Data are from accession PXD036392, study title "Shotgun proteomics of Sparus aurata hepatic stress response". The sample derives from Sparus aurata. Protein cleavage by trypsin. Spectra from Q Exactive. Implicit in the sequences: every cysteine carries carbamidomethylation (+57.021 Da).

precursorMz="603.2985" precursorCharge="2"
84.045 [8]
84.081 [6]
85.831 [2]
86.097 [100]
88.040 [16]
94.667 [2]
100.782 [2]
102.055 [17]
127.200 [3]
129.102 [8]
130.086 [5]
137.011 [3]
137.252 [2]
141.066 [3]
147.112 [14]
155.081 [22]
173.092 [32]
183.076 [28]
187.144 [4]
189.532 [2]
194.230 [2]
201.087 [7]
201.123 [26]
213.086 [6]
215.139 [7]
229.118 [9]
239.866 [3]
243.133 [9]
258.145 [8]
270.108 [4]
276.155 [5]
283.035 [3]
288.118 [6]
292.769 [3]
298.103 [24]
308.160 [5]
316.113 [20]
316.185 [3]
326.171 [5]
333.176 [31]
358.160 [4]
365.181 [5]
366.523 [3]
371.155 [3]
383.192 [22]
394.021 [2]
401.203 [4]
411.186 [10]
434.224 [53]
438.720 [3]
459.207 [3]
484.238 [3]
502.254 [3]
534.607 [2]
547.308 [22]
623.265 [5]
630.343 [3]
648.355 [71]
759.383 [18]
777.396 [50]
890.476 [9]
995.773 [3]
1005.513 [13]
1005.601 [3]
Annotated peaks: 147.112 = y1 +K; 276.155 = y2 +E; 333.176 = y3 +G; 434.224 = y4 +T; 547.308 = y5 +I; 648.355 = y6 +T; 777.396 = y7 +E; 890.476 = y8 +L; 1005.513 = y9 +D; 201.087 = b2 +EA; 316.113 = b3 +D; 129.102 = y1-H2O; 130.086 = y1-NH3; 258.145 = y2-H2O; 630.343 = y6-H2O; 759.383 = y7-H2O; 183.076 = b2-H2O; 298.103 = b3-H2O; 411.186 = b4-H2O; 102.055 = a1; 173.092 = a2; 288.118 = a3; 187.144 = internal-TI-CO; 201.123 = internal-DL-CO; 215.139 = internal-TI; 229.118 = internal-DL; 243.133 = internal-LE; 316.185 = internal-TIT; 358.160 = internal-DLE; 401.203 = internal-ITGE; 459.207 = internal-DLET; 84.045 = immonium E-H2O; 84.081 = immonium K-NH3; 86.097 = immonium L/I; 88.040 = immonium D
Suggested sequence: EADLETITGEK
Match probability: 99%
PTMs: none
Molecular formula: C50H84N12O22
Calculated monoisotopic mass: 1204.5823 Da
Precursor mass error: +0.1 ppm
Explained intensity: 84%
Bonds covered: 9 of 10
Protein match: Fatty acid-binding protein, liver (FABP1, A0A671UV13)
Protein positions: 147-157
Protein's organism: Sparus aurata
Observed mass: 1204.582 Da
Residues the ladder does not order: E1-A2